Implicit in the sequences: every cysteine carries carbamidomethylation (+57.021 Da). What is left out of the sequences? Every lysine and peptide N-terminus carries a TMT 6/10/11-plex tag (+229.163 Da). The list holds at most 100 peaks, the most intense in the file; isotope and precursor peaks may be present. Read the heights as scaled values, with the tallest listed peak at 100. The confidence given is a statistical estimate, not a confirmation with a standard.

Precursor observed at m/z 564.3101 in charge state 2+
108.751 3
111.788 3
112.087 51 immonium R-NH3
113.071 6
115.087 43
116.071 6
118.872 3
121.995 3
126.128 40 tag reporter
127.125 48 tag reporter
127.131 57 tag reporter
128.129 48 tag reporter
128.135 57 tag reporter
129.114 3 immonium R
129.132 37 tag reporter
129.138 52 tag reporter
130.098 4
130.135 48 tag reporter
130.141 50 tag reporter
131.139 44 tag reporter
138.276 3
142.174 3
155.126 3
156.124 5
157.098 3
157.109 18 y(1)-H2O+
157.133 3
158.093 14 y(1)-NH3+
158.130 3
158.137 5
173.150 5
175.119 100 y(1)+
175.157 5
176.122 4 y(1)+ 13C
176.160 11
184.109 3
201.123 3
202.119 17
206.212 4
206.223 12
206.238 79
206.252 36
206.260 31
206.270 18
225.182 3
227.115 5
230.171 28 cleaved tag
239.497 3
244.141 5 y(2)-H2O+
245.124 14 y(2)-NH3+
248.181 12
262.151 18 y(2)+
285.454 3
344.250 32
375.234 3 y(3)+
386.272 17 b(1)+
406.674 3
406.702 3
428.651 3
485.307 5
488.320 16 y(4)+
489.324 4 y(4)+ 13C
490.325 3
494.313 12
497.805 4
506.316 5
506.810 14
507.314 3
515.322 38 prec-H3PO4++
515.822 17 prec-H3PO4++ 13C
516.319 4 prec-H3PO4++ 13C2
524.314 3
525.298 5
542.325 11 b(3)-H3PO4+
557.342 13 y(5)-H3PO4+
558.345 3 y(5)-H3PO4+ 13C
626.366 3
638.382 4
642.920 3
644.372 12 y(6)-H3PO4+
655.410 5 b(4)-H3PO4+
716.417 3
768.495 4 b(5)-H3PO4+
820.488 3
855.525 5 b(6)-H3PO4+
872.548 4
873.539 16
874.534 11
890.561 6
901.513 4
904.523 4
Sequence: RSS[Phospho]LLSR
Certainty: 85%
Other candidates: RS[Phospho]SLLSR (10%)
PTMs: phosphorylation on S3; Elemental formula: C41[13C]4H84N14[15N]O16P; Explained intensity: 64%; Protein match: Bcl-2-like protein 11 (BCL2L11, O43521); Protein positions: 85-91; Protein's organism: Homo sapiens; Order taken from the database: S2-S3

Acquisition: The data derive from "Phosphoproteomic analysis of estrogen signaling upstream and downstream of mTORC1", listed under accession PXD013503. The sample derives from Homo sapiens. Cells digested with trypsin, TMT-labelled, phosphopeptide-enriched and fractionated; LC-MS/MS on a Q Exactive. The peptides were measured on Q Exactive.